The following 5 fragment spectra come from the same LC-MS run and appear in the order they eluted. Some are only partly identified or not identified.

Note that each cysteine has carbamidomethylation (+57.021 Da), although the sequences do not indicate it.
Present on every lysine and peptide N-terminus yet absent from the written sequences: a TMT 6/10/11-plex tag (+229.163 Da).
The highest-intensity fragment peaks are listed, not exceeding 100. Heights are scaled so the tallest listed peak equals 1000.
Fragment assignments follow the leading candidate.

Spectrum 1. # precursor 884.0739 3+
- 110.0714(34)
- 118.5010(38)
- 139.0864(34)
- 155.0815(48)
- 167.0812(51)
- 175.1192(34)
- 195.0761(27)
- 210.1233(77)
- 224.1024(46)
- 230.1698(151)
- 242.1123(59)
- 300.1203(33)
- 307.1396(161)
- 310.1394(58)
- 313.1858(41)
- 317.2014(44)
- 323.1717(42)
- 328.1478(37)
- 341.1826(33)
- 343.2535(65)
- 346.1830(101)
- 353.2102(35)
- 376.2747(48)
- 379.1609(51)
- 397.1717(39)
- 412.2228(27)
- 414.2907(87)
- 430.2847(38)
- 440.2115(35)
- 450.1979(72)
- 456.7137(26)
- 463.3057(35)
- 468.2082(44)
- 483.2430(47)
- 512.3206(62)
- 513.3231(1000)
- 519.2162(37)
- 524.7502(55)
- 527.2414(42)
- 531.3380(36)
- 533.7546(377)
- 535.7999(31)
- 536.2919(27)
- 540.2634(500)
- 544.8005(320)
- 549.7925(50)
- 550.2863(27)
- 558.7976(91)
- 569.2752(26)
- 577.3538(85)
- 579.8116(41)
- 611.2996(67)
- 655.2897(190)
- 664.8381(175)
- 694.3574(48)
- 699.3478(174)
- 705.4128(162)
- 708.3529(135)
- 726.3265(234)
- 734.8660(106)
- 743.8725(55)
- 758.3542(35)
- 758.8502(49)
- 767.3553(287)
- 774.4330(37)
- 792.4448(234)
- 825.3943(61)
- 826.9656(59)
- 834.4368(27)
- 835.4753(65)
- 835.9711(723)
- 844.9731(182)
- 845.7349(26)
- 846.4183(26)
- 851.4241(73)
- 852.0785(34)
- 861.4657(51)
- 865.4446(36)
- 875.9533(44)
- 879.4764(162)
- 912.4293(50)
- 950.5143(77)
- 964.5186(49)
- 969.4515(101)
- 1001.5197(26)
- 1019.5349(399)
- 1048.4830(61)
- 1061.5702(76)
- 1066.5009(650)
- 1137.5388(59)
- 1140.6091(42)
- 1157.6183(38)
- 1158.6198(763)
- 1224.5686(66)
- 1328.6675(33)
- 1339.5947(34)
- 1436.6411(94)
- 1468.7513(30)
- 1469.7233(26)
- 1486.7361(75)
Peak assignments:
110.0714,immonium H
175.1192,y1
224.1024,int PGS-H2O
230.1698,whole tag
242.1123,int PGS
310.1394,int PPD
328.1478,y7++
341.1826,int PGSV
343.2535,b1
346.1830,y4
379.1609,int YQS
397.1717,int SPPD
414.2907,b2
450.1979,int AYQS
456.7137,y10++
483.2430,y5
524.7502,y12-H2O++
527.2414,int PGSVAN[Deamidated]
533.7546,y12++
540.2634,y6
569.2752,y13++
577.3538,b3
655.2897,y7
705.4128,b4
726.3265,y8
758.3542,y17-H3PO4++
758.8502,y17-H3PO4++ iso1
774.4330,b5-H2O
792.4448,b5
825.3943,y9
861.4657,b6-H2O
879.4764,b6
912.4293,y10
950.5143,b7
969.4515,y11
1019.5349,b8-H2O
1048.4830,y12-H2O
1066.5009,y12
1137.5388,y13
1328.6675,b11-H2O
1486.7361,b13-H3PO4
Best match: IAYQSSASPPDS[Phospho]APGSVAN[Deamidated]GHGGGR
Match confidence: 90%
Could also be: none close
Measured neutral mass: 2649.200 Da

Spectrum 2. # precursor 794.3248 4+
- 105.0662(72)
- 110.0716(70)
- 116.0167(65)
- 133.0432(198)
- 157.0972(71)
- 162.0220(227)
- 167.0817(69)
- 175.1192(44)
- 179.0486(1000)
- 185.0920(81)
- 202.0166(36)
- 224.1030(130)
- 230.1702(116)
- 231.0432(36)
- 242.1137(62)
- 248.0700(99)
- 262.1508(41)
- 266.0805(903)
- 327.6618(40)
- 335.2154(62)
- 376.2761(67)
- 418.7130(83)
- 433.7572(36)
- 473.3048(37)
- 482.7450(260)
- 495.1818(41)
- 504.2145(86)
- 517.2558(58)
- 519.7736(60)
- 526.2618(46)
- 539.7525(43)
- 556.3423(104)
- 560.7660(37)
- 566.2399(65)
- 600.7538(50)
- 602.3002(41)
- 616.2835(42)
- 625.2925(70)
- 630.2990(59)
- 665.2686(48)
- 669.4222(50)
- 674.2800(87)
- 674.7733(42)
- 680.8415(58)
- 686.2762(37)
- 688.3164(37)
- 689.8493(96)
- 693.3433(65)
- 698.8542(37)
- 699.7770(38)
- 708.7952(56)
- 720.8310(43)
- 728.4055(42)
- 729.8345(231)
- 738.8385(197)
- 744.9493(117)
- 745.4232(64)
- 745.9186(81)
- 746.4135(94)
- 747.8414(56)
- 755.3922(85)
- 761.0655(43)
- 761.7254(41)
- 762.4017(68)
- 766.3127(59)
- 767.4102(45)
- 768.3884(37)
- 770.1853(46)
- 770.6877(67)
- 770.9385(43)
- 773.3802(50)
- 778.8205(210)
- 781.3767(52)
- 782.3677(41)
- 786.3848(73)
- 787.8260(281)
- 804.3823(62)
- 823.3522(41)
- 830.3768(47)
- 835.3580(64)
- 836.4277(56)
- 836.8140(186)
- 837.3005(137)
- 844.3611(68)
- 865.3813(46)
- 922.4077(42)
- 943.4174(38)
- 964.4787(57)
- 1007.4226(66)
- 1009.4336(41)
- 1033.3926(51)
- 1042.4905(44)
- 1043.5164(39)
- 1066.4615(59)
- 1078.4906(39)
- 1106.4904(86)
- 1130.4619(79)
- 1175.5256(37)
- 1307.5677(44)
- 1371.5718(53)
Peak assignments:
110.0716,immonium H
133.0432,immonium C(cam)
157.0972,int PS-CO
167.0817,int PS-H2O
179.0486,y1
185.0920,int PS
224.1030,int PSG-H2O
230.1702,whole tag
242.1137,int PSG
248.0700,y2-H2O
266.0805,y2
327.6618,b3++
335.2154,b4-H3PO4++
418.7130,b5-H3PO4++
473.3048,b2
482.7450,b6-H3PO4++
526.2618,b7-H3PO4++
556.3423,b3-H3PO4
566.2399,b7-H2O++
669.4222,b4-H3PO4
674.2800,b9-H3PO4++
767.4102,b4
836.4277,b5-H3PO4
836.8140,b12-H2O++
837.3005,b12-NH3++
865.3813,y17++
964.4787,b6-H3PO4
1130.4619,y10
1371.5718,y13
Best match: SRT[Phospho]LS[Phospho]QSS[Phospho]ESGTLPSGPP[Oxidation]GHTMEVSC
Match confidence: 30%
Could also be: SRT[Phospho]LS[Phospho]QSS[Phospho]ESGTLPSGPPGHTM[Oxidation]EVSC (20%); SRT[Phospho]LS[Phospho]QS[Phospho]SESGTLPSGPPGHTM[Oxidation]EVSC (15%); S[Phospho]RTLS[Phospho]QSS[Phospho]ESGTLPSGPPGHTM[Oxidation]EVSC (10%)
Measured neutral mass: 3173.270 Da

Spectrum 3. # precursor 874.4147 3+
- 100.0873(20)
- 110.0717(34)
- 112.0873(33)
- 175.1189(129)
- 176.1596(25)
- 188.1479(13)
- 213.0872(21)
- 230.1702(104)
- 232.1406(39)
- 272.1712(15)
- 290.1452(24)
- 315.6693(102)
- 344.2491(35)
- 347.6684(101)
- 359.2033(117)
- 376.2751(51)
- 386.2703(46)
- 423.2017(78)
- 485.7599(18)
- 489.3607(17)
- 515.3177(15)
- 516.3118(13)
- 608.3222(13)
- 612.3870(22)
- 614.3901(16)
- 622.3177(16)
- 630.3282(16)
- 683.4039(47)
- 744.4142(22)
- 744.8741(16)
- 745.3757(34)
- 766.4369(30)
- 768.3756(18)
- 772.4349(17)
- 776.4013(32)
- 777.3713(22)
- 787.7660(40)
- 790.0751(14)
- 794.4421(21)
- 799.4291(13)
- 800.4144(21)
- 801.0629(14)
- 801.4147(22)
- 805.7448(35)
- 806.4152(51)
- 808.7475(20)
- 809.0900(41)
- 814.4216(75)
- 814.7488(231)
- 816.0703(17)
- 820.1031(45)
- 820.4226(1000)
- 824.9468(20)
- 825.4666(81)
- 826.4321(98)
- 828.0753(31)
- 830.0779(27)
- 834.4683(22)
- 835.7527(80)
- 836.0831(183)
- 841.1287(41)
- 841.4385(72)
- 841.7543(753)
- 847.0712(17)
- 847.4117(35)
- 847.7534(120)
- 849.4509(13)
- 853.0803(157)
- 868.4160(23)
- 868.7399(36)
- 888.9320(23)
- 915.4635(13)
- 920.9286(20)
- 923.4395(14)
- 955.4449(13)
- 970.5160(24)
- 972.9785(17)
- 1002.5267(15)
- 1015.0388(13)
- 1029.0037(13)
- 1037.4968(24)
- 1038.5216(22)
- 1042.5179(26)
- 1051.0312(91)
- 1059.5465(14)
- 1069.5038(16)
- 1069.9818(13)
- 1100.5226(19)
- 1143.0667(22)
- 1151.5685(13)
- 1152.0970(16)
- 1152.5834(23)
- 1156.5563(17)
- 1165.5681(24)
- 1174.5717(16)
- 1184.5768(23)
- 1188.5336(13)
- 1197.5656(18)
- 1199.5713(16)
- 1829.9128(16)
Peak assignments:
112.0873,immonium R-NH3
175.1189,y1
230.1702,whole tag
315.6693,y5-CH4SO++
347.6684,y5++
359.2033,y3-CH4SO
386.2703,b1
423.2017,y3
485.7599,b7-H3PO4++
515.3177,b2
622.3177,b9-H3PO4++
630.3282,y5-CH4SO
683.4039,b4-H3PO4
744.8741,b12-H3PO4++
745.3757,y13-CH4SO++
768.3756,y13-H2O++
777.3713,y13++
801.4147,b13-H3PO4++
841.7543,precursor-H3PO4+++
853.0803,precursor-CH4SO+++
868.4160,precursor-H2O+++
868.7399,precursor-NH3+++
888.9320,y16-CH4SO++
915.4635,b15-H3PO4++
920.9286,y16++
955.4449,b15-H2O++
970.5160,b7-H3PO4
1051.0312,b17-H3PO4++
1069.5038,y19-H3PO4++
1829.9128,b15-H3PO4
Best match: RQ[Deamidated]VS[Phospho]ASELCTSGILDRDTM[Oxidation]R
Match confidence: 50%
Could also be: none close
Measured neutral mass: 2620.222 Da

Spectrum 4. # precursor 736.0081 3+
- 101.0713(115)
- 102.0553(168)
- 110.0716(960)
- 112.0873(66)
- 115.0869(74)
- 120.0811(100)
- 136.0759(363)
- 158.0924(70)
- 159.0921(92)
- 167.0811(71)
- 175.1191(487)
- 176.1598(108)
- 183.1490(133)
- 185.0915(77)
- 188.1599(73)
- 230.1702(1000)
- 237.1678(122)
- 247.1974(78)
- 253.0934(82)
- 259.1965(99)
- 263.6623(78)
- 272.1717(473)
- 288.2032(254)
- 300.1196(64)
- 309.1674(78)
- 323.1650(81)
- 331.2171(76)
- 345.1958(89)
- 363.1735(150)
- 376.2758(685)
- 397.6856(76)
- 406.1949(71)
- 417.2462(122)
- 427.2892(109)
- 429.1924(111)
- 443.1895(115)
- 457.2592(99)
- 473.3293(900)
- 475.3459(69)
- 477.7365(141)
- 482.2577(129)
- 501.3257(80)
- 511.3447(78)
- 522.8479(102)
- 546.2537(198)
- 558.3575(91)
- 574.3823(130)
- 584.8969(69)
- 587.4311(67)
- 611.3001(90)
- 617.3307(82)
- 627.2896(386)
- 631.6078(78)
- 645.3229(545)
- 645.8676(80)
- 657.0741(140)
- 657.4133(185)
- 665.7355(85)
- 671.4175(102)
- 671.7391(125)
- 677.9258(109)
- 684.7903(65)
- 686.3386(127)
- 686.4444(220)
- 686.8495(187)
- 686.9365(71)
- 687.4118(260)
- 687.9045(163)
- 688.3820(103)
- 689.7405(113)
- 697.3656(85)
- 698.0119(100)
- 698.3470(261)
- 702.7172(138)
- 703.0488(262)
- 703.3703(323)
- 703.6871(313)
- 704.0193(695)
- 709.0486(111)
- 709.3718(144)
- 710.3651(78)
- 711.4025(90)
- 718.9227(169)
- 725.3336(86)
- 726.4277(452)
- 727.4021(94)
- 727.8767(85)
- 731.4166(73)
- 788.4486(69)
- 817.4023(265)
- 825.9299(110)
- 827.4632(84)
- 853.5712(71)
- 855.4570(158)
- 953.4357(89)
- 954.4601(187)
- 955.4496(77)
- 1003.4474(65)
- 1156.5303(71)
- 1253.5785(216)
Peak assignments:
102.0553,immonium E
110.0716,immonium H
112.0873,immonium R-NH3
158.0924,y1-NH3
175.1191,y1
230.1702,whole tag
288.2032,y2
300.1196,int PSN[Deamidated]
417.2462,y3
477.7365,y8++
546.2537,b3-H3PO4
627.2896,y11++
645.3229,b4-H3PO4
817.4023,y7
855.4570,b6-H3PO4
953.4357,b6
954.4601,y8
1156.5303,y10
1253.5785,y11
Best match: S[Phospho]CSVPLPSN[Deamidated]HGEVDELR
Match confidence: 90%
Could also be: none close
Measured neutral mass: 2205.002 Da

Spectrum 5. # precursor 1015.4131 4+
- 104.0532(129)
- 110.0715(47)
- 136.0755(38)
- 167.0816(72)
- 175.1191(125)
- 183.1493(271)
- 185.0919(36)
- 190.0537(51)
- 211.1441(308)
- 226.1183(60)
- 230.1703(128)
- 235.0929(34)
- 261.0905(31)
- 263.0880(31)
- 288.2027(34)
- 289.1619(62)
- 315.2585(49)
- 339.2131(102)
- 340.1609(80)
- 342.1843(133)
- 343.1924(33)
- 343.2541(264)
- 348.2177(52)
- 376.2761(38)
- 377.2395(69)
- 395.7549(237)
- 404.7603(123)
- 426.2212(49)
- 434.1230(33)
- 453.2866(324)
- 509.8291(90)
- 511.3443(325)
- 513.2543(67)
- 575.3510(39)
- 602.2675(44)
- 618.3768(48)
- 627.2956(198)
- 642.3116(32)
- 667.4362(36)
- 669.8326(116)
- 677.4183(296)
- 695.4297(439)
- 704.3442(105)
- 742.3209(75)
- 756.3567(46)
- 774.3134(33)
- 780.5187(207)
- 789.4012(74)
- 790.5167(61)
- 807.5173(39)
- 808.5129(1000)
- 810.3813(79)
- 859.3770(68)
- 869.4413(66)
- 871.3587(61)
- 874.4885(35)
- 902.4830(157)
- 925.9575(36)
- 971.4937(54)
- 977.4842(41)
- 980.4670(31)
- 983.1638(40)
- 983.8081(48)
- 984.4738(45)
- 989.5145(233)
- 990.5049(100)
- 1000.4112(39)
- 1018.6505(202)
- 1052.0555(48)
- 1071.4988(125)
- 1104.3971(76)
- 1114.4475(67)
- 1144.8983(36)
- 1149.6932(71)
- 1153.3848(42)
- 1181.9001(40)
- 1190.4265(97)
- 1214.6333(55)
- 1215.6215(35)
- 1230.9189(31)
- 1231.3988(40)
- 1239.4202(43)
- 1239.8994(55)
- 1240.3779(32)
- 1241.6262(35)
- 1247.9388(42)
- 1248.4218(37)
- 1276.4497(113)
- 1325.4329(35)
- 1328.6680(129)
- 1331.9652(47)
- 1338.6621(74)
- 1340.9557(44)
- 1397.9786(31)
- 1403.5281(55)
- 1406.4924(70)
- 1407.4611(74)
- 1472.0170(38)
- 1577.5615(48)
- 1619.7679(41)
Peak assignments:
104.0532,immonium M
110.0715,immonium H
167.0816,int PS-H2O
175.1191,y1
183.1493,int LP-CO
185.0919,int PS
211.1441,int LP
230.1703,whole tag
235.0929,int MM-CO
261.0905,int ME
263.0880,int MM
289.1619,y2
315.2585,a1
342.1843,int PLM
343.2541,b1
426.2212,y3
511.3443,b3
513.2543,y4
602.2675,int PLMME
627.2956,y5
667.4362,a5
677.4183,b5-H2O
695.4297,b5
742.3209,y6
780.5187,a6
808.5129,b6
871.3587,y7
1000.4112,y8
1018.6505,b8
1104.3971,y18-H3PO4++
1114.4475,y9
1149.6932,b9
1153.3848,y18++
1190.4265,y20-H3PO4++
1239.4202,y20++
1403.5281,y11
Best match: LPAPSLPLMMEGNGN[Deamidated]GHEHCS[Phospho]DCENEEDNSHNR with an M+1 precursor
Match confidence: 85%
Could also be: none close
Measured neutral mass: 4057.623 Da (M+1 peak)

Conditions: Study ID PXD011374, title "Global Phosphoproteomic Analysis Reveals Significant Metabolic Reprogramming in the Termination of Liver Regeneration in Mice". This sample is of Mus musculus origin. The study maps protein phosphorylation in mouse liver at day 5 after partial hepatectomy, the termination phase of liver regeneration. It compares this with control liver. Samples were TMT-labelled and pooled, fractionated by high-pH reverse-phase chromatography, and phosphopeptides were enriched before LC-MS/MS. The sample: material: liver; extract: phosphopeptides (IMAC enrichment). Protease used: trypsin. MS/MS on Q Exactive Plus, fragmentation by HCD.